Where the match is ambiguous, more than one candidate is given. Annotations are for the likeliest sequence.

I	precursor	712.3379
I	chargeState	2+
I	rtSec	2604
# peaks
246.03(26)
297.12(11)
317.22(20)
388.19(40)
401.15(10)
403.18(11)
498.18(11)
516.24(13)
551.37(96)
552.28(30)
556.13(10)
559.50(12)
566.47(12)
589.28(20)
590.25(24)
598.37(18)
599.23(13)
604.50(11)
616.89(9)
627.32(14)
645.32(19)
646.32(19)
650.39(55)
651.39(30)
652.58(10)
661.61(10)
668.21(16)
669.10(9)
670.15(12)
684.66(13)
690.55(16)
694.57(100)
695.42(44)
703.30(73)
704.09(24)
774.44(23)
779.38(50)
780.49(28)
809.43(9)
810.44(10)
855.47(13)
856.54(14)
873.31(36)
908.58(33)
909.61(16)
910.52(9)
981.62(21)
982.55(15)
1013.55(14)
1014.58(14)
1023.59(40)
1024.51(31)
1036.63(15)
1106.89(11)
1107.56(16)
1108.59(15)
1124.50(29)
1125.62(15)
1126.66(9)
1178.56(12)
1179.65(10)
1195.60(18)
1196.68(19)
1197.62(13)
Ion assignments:
y2 +AR: 246.03
y3 +A: 317.22
y4 +A: 388.19
y5 +Y: 551.37
y6 +V: 650.39
y7 +E: 779.38
y8 +E: 908.58
y9 +D: 1023.59
y10 +T: 1124.50
y11 +A: 1195.60
y11²⁺: 598.37
b4: 401.15
b5 +D: 516.24
b6 +E: 645.32
b7 +E: 774.44
b8 +V: 873.31
b9 +Y: 1036.63
b10 +A: 1107.56
b11 +A: 1178.56
b5-H2O: 498.18
b6-H2O: 627.32
b8-H2O: 855.47
precursor-H2O²⁺: 703.30
y5+i: 552.28
y6+i: 651.39
y7+i: 780.49
y8+i: 909.61
y9+i: 1024.51
y10+i: 1125.62
b11+i: 1179.65
Plausible peptides:
1. LDATDEEVYAAAR: 99%
Modified residues: none
Precursor error: -1.0 ppm
Matched intensity: 59%
Cleavages seen: 10 of 12
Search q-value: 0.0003
Protein: ATP-binding cassette, subfamily B (SAMN02745229_00582, A0A1M5TP35)
Protein positions: 524-536
Precursor neutral mass: 1422.661 Da
Residues whose order the peaks leave open: L1-D2, A12-R13

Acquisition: The sample was digested using trypsin. Which fragmentation method? CID. The fragment scans are low resolution (about ±0.5 m/z).